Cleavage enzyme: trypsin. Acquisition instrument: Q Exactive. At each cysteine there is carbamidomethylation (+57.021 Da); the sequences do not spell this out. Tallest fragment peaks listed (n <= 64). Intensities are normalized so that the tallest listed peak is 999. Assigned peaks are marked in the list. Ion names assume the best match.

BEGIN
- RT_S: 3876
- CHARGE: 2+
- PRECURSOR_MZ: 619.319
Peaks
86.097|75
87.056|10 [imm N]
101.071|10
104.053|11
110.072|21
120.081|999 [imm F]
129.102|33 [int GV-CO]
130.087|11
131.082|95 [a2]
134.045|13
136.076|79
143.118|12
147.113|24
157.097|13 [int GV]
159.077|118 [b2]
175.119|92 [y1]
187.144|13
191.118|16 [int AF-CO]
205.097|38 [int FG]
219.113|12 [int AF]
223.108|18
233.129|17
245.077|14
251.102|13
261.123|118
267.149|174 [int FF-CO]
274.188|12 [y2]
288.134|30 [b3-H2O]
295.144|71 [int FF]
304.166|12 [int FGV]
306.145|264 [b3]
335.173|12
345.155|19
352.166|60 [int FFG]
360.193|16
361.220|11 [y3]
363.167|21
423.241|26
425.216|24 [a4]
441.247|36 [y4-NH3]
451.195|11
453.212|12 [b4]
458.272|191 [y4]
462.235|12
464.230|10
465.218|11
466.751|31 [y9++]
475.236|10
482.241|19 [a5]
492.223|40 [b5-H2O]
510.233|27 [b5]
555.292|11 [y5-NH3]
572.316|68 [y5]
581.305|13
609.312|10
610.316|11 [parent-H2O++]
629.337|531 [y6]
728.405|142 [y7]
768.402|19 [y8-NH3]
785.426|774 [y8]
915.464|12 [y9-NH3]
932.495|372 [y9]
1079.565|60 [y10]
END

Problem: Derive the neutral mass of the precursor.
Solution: By the relation M = (m/z − 1.00728) × 2, M is 1236.623 Da.

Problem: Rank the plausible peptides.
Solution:
1. SAFFGVGNPSVR (99%)

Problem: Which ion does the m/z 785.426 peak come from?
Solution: The signal at m/z 785.426 corresponds to y8, namely the last 8 residues (GVGNPSVR), charge 1+.

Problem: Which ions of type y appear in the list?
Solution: y1, y2, y3, y4, y5, y6, y7, y8, y9 and y10.